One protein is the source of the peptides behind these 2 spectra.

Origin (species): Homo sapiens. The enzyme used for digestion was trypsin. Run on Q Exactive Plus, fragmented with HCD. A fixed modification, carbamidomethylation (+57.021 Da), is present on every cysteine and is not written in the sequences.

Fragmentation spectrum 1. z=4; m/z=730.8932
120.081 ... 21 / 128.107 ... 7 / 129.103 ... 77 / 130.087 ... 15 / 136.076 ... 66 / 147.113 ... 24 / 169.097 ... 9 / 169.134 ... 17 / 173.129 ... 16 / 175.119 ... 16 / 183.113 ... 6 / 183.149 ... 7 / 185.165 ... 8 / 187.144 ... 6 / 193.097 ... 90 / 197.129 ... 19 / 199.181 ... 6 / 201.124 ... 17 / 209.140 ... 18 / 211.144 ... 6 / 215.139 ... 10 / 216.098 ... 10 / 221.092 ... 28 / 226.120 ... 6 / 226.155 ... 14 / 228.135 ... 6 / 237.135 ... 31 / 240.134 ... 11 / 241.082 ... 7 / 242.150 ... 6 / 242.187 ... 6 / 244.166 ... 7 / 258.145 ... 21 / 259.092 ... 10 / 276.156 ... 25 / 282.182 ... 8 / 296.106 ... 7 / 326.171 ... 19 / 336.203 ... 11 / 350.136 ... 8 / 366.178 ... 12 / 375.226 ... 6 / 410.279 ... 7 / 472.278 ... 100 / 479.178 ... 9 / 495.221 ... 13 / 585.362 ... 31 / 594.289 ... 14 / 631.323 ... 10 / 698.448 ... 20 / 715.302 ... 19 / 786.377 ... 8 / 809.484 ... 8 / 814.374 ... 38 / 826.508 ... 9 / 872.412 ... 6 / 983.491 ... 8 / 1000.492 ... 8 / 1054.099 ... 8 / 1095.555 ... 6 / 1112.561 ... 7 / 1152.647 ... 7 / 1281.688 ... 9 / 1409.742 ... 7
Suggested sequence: GYEEVHVPALKPKPFGSEEQLLPVEK (prob. 99%)
Ion assignments: F immonium 120.081, y1-H2O 129.103, y1-NH3 130.087, Y immonium 136.076, y1 147.113, internal-PA 169.097, internal-VP-CO 169.134, internal-LP-CO 183.149, a2 193.097, internal-VP 197.129, internal-VH-CO 209.140, internal-LP 211.144, b2 221.092, internal-KP 226.155, internal-VH 237.135, internal-EE-H2O 241.082, internal-QL 242.150, internal-LK 242.187, y2-H2O 258.145, internal-EE 259.092, y2 276.156, internal-PAL 282.182, internal-PVE 326.171, internal-VHV 336.203, b3 350.136, internal-EVH 366.178, y3 375.226, internal-PALK 410.279, y4 472.278, b4 479.178, internal-EEVH 495.221, y5 585.362, y6 698.448, b6 715.302, a7 786.377, y7-NH3 809.484, b7 814.374, y7 826.508, y19 2+ 1054.099, b10 1095.555

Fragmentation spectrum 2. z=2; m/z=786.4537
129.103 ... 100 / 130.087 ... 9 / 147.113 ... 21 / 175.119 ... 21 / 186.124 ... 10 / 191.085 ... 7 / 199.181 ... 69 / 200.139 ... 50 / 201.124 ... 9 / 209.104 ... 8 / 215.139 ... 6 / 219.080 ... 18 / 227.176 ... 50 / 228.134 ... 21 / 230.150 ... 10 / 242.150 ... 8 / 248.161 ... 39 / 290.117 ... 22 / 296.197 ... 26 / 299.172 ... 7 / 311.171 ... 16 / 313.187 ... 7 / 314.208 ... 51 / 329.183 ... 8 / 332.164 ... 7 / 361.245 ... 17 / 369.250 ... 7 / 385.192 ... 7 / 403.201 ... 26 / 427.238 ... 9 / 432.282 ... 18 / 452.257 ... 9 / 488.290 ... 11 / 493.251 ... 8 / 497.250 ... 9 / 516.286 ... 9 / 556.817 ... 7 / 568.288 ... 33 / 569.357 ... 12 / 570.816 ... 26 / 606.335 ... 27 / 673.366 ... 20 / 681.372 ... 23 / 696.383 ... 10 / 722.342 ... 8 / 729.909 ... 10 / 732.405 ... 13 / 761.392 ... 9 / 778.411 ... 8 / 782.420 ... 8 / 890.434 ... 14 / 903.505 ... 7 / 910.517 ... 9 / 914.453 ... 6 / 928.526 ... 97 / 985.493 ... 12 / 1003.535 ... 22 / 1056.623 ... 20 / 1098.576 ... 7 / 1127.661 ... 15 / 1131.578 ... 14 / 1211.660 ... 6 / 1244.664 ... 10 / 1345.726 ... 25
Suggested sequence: LLSMAKPVYHAITK (prob. 99%)
Ion assignments: y1-H2O 129.103, y1-NH3 130.087, y1 147.113, internal-SM-CO 191.085, a2 199.181, internal-AK 200.139, internal-LS 201.124, internal-HA 209.104, internal-IT 215.139, internal-SM 219.080, b2 227.176, y2-H2O 230.150, y2 248.161, internal-SMA 290.117, b3-H2O 296.197, b3 314.208, internal-LSM 332.164, y3 361.245, internal-LSMA 403.201, b4-H2O 427.238, y4 432.282, a5 488.290, internal-PVYH 497.250, b5 516.286, internal-PVYHA 568.288, b10 2+ 570.816, b11 2+ 606.335, y12 2+ 673.366, internal-PVYHAI 681.372, y13 2+ 729.909, y6 732.405, y8-H2O 910.517, y8 928.526, y9 1056.623, y10 1127.661, b11 1211.660, y12 1345.726

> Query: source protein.
U5 small nuclear ribonucleoprotein 200 kDa helicase (SNRNP200, O75643).